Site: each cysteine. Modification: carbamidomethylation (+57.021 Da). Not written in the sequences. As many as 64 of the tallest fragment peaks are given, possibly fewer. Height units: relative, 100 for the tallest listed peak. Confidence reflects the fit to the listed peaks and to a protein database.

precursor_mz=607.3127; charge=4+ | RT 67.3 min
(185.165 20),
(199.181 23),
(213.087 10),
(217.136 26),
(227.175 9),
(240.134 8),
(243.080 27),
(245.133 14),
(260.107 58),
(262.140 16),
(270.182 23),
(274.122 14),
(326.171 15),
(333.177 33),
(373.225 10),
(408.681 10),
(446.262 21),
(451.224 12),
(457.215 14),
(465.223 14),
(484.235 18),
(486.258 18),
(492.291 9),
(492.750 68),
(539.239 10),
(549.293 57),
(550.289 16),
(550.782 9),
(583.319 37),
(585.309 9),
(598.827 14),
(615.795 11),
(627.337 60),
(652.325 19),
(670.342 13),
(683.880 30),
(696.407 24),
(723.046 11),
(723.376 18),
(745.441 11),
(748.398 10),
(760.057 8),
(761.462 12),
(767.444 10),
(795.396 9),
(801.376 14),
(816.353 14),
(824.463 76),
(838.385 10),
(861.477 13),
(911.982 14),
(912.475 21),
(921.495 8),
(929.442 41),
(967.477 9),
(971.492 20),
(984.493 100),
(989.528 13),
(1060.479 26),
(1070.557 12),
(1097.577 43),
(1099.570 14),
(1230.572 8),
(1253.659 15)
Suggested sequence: MQSEKPDIMLGVICGALHIADK
Estimated probability: 0.99
Molecular formula: C104H176N28O32S3
Mass error: +2.0 ppm
Explained intensity: 72%
Bond coverage: 16 of 21
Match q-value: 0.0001
Protein: Acetyl-CoA carboxylase (PSYICH_LOCUS350, A0A9P0CJ11)
Residues: 693-714
Precursor neutral mass: 2425.222 Da
Annotated peaks:
internal PD 213.087
internal IM-CO 217.136
b(2)-NH3 243.080
internal IM 245.133
b(2) 260.107
y(2) 262.140
internal LGV 270.182
internal IC 274.122
internal PDI 326.171
y(3) 333.177
b(7)++ 408.681
y(4) 446.262
internal PDIM 457.215
b(8)++ 465.223
y(9)-NH3++ 484.235
y(9)++ 492.750
y(10)++ 549.293
y(5) 583.319
y(11)++ 598.827
b(11)++ 615.795
y(12)++ 627.337
y(13)++ 683.880
y(6) 696.407
y(20)+++ 723.046
y(20)+++ M+1 723.376
y(7) 767.444
b(7) 816.353
y(8) 824.463
y(17)++ 911.982
b(8) 929.442
y(9) 984.493
b(9) 1060.479
y(10) 1097.577
y(12) 1253.659

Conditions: Sample source (organism): Psylliodes chrysocephalus. The sample: material: whole body, adult females (pool of 4). Protease for the digest: trypsin. Fragmentation: HCD; instrument: Q Exactive.